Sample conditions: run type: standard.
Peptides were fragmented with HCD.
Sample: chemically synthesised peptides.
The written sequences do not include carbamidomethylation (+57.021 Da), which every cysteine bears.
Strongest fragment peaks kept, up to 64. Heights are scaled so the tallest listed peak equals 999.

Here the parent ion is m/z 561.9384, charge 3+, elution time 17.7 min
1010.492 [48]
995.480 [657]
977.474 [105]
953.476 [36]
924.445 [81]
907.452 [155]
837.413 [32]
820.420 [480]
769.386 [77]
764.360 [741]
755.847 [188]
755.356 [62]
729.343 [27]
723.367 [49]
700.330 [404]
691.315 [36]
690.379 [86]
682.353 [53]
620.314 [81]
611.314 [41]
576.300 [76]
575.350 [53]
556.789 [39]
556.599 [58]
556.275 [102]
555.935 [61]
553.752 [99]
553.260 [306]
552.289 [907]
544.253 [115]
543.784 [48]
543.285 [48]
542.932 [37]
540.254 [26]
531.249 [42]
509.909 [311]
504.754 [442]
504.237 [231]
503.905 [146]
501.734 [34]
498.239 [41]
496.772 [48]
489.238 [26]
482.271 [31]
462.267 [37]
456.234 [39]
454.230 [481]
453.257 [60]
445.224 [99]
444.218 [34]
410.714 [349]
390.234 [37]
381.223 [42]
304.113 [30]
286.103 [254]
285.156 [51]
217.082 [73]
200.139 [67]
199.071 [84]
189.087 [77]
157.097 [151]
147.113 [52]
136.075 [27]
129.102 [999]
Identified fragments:
- y1, 147.113
- y3, 381.223
- y4, 482.271
- y5, 611.314
- y6, 682.353
- y7, 769.386
- y10 2+, 620.314
- y11 2+, 700.330
- y12 2+, 764.360
- y12 3+, 509.909
- y13 3+, 542.932
- b2, 157.097
- b3, 285.156
- b6, 729.343
- b8 2+, 501.734
- y12-H2O 2+, 755.356
- y12-NH3 2+, 755.847
- a2, 129.102
- precursor-H2O 3+, 555.935
- precursor-H2O 3+ iso1, 556.275
Ranked matches:
* GVQCQRWSAETPHK (confidence 99%)
Elemental formula: C71H110N24O22S | Precursor error: -0.8 ppm | Explained intensity: 36% | Measured neutral mass: 1682.793 Da